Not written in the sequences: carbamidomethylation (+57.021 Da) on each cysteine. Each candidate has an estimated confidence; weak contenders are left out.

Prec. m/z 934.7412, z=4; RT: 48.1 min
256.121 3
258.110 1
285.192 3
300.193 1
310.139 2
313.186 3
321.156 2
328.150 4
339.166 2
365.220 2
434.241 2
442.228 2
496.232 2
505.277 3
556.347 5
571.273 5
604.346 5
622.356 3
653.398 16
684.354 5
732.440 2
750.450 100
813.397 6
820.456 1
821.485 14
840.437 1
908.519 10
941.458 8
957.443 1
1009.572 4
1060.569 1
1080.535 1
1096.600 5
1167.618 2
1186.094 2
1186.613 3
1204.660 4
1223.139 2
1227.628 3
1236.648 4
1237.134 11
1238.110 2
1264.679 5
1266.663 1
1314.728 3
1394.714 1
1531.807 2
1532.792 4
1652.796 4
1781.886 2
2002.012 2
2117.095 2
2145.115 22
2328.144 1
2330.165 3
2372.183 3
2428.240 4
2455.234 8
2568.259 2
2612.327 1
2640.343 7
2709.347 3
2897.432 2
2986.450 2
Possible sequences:
1) AAAVEEIEQPKVEEEKPAPVPETPASTSAPPPAAAVK | 0.99
Molecular formula: C165H267N41O57
Source protein: ABC1 atypical kinase-like domain-containing protein (SMACR_02668, A0A8S9A830)
Location: 257-293
Measured neutral mass: 3734.936 Da
Residues the ladder does not order: A1-V4, P10-E13, K16-V20, P21-E22, P32-K37
Annotated peaks: y(6) (556.347) | y(7) (653.398) | y(8) (750.450) | y(9) (821.485) | y(10) (908.519) | y(11) (1009.572) | y(12) (1096.600) | y(13) (1167.618) | y(14) (1264.679) | b(4) (313.186) | b(5) (442.228) | b(6) (571.273) | b(7) (684.354) | b(8) (813.397) | b(9) (941.458) | b(13) (1394.714) | b(15) (1652.796) | b(20) (2145.115) | b(22)^2+ (1186.094) | b(25) (2640.343) | b(29) (2986.450) | y(3)-NH3 (300.193) | b(23)-NH3 (2455.234) | b(23)-H2O^2+ (1227.628) | b(26)-H2O (2709.347) | b(28)-H2O (2897.432) | a(4) (285.192) | a(20) (2117.095) | a(25) (2612.327) | internal EQ (258.110) | internal PET-H2O (310.139) | internal PET (328.150) | internal PAPV (365.220) | internal PPPAA (434.241) | internal PPPAAA (505.277)

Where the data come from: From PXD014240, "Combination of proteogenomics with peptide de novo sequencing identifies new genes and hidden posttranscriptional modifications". The sample originates from Sordaria macrospora. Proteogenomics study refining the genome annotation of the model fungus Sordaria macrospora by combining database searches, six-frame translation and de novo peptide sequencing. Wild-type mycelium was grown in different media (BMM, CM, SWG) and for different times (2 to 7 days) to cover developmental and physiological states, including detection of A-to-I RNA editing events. The sample: strain: R19027 (wild type); genotype: wild type; genome: PRJNA391581; material: mycelium; time: 7 days; medium: BMM liquid medium; method: trypsin digestion, pH 8. Digest: trypsin.